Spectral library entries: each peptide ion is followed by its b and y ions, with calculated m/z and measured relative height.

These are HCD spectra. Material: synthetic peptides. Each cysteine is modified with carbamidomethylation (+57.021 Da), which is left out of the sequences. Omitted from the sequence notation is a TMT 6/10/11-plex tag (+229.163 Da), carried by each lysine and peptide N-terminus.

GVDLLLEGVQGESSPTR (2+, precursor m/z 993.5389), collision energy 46
<peaks>
175.119(20) (y1)
276.167(1) (y2)
287.192(28) (b1)
373.219(9) (y3)
386.260(12) (b2)
460.251(5) (y4)
501.287(100) (b3)
547.283(9) (y5)
614.371(33) (b4)
727.455(25) (b5)
733.348(3) (y7)
840.539(7) (b6)
960.474(1) (y9)
969.582(5) (b7)
1017.496(6) (y10)
1026.603(5) (b8)
1146.539(2) (y11)
1259.623(2) (y12)
1485.791(2) (y14)
</peaks>

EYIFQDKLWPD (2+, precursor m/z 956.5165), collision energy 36
<peaks>
231.098(19) (y2)
359.213(44) (b1)
417.177(6) (y3)
522.276(40) (b2)
635.360(33) (b3)
691.890(81) (b7²⁺)
748.432(100) (b8²⁺)
782.429(18) (b4)
841.471(56) (b9²⁺)
887.519(17) (y5)
889.998(3) (b10²⁺)
910.487(11) (b5)
1002.546(5) (y6)
1025.514(51) (b6)
1130.604(4) (y7)
1277.673(7) (y8)
1382.772(7) (b7)
1495.856(5) (b8)
</peaks>

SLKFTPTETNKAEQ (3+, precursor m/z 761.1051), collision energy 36
<peaks>
147.076(18) (y1)
317.202(23) (b1)
394.276(35) (b3²⁺)
430.286(15) (b2)
467.810(50) (b4²⁺)
518.334(100) (b5²⁺)
617.384(13) (b7²⁺)
623.827(3) (y9²⁺)
681.905(23) (b8²⁺)
704.414(16) (y4)
732.429(6) (b9²⁺)
787.544(14) (b3)
789.451(8) (b10²⁺)
818.457(16) (y5)
919.505(20) (y6)
934.613(12) (b4)
968.080(3) (b11²⁺)
1035.660(13) (b5)
1048.547(9) (y7)
1149.595(7) (y8)
1246.648(36) (y9)
1347.695(6) (y10)
1494.764(3) (y11)
</peaks>

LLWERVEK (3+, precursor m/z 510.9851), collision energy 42
<peaks>
343.254(81) (b1)
376.276(54) (y1)
380.748(26) (y4²⁺)
445.269(4) (y5²⁺)
456.338(100) (b2)
464.284(23) (b5²⁺)
538.309(7) (y6²⁺)
578.340(11) (b7²⁺)
594.851(25) (y7²⁺)
604.387(55) (y3)
642.418(43) (b3)
771.460(21) (b4)
</peaks>

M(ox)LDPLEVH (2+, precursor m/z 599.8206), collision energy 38
<peaks>
156.077(100) (y1)
255.145(26) (y2)
377.206(4) (b1)
384.188(4) (y3)
490.290(3) (b2)
594.325(10) (y5)
605.317(32) (b3)
702.369(7) (b4)
815.453(8) (b5)
944.496(15) (b6)
1043.564(3) (b7)
</peaks>

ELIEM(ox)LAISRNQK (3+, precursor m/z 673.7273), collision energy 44
<peaks>
359.213(100) (b1)
376.276(54) (y1)
387.743(14) (y4²⁺)
431.259(3) (y5²⁺)
472.297(85) (b2)
487.801(6) (y6²⁺)
504.334(18) (y2)
523.319(10) (y7²⁺)
579.861(10) (y8²⁺)
585.381(55) (b3)
618.377(30) (y3)
714.424(54) (b4)
774.478(3) (y4)
861.459(10) (b5)
974.594(3) (y6)
1045.632(8) (y7)
</peaks>

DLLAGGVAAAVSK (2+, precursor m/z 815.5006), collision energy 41
<peaks>
345.197(100) (b1)
376.276(22) (y1)
458.281(64) (b2)
463.308(35) (y2)
562.376(13) (y3)
571.365(40) (b3)
633.413(12) (y4)
642.402(17) (b4)
643.406(3) (y12²⁺)
699.424(10) (b5)
704.450(9) (y5)
756.445(24) (b6)
775.488(9) (y6)
855.514(13) (b7)
874.556(2) (y7)
926.551(12) (b8)
931.577(2) (y8)
988.599(6) (y9)
997.588(9) (b9)
1059.636(5) (y10)
1068.625(5) (b10)
1167.693(2) (b11)
1172.720(2) (y11)
1285.804(1) (y12)
</peaks>

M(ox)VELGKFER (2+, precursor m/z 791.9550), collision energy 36
<peaks>
175.119(100) (y1)
304.162(11) (y2)
377.206(31) (b1)
451.230(11) (y3)
476.274(6) (b2)
489.800(22) (y6²⁺)
554.322(7) (y7²⁺)
566.844(4) (b6²⁺)
603.856(17) (y8²⁺)
605.317(19) (b3)
640.378(4) (b7²⁺)
704.899(11) (b8²⁺)
718.401(6) (b4)
808.488(6) (y4)
865.509(39) (y5)
978.593(59) (y6)
1107.636(50) (y7)
1206.704(76) (y8)
1408.791(15) (b8)
</peaks>

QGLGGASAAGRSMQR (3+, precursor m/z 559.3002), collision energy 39
<peaks>
175.119(100) (y1)
303.178(10) (y2)
339.179(5) (y5²⁺)
358.229(25) (b1)
415.250(29) (b2)
434.218(8) (y3)
521.250(23) (y4)
528.334(15) (b3)
546.272(5) (y11²⁺)
574.783(10) (y12²⁺)
578.325(6) (b11²⁺)
585.356(14) (b4)
631.325(5) (y13²⁺)
642.377(52) (b5)
659.836(30) (y14²⁺)
677.351(11) (y5)
687.362(9) (b13²⁺)
713.414(32) (b6)
751.391(24) (b14²⁺)
800.446(16) (b7)
871.484(8) (b8)
</peaks>

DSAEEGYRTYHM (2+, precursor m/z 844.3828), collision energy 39
<peaks>
287.117(100) (y2)
345.197(78) (b1)
432.229(44) (b2)
450.181(15) (y3)
503.266(37) (b3)
551.228(12) (y4)
569.272(12) (b8²⁺)
619.796(8) (b9²⁺)
632.309(51) (b4)
707.329(7) (y5)
761.352(45) (b5)
769.857(10) (b11²⁺)
818.373(55) (b6)
870.393(5) (y6)
927.414(28) (y7)
981.436(20) (b7)
1056.457(14) (y8)
1256.536(7) (y10)
1343.568(30) (y11)
</peaks>